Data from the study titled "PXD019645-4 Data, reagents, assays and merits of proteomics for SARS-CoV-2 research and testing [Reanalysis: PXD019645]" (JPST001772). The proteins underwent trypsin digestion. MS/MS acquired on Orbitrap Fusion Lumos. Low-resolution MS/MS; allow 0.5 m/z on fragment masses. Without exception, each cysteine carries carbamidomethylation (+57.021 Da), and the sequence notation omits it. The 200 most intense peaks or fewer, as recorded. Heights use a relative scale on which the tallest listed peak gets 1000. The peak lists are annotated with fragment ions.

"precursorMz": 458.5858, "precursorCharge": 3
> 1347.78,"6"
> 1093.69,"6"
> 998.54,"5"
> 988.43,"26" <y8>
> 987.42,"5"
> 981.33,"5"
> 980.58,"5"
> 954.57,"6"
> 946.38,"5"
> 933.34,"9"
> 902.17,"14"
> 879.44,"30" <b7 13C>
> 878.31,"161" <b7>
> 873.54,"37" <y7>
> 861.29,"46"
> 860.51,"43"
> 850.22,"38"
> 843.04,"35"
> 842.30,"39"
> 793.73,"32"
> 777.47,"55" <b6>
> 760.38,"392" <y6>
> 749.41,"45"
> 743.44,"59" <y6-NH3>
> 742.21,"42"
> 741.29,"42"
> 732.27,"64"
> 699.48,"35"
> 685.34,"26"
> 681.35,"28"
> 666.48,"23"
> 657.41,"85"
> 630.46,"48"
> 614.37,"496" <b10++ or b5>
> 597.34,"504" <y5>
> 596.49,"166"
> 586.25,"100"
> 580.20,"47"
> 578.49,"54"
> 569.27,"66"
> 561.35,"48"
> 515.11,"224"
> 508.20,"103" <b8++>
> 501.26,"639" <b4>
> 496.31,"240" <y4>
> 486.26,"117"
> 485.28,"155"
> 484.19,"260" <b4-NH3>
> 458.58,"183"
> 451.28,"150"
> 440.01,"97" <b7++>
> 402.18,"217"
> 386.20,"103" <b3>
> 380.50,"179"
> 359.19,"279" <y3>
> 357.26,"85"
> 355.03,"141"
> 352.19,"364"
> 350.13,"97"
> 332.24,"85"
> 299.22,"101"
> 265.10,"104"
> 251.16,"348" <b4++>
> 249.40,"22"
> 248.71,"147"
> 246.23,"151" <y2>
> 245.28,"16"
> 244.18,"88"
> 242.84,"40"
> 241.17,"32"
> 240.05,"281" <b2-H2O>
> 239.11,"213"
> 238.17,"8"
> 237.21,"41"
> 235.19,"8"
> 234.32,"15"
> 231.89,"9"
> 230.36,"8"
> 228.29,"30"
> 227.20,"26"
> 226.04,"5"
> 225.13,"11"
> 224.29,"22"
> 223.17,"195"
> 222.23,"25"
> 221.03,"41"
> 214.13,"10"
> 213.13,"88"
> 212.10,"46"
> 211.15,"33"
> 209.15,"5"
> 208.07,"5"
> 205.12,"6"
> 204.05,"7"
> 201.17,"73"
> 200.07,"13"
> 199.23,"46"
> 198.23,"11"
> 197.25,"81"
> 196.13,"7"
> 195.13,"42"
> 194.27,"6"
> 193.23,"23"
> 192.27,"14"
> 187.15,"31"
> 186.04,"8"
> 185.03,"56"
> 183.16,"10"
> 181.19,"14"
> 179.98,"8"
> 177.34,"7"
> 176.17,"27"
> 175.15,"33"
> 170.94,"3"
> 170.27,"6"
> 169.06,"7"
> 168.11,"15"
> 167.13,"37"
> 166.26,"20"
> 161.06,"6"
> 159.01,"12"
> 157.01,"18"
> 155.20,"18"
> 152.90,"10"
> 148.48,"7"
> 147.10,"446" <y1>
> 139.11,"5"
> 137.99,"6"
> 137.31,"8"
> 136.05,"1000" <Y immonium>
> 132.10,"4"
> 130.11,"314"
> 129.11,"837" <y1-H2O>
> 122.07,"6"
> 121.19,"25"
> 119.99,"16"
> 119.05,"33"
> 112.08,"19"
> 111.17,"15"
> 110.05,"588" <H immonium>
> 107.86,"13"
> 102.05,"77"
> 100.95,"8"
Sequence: KEQDIYTHLVK
Reliability: confident, 99%
Mods: none | Formula: C62H100N16O19 | Calculated monoisotopic mass: 1372.7351 Da | Precursor mass error: +0.4 ppm | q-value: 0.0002 | Measured neutral mass: 1372.736 Da | Order taken from the database: K1-Q3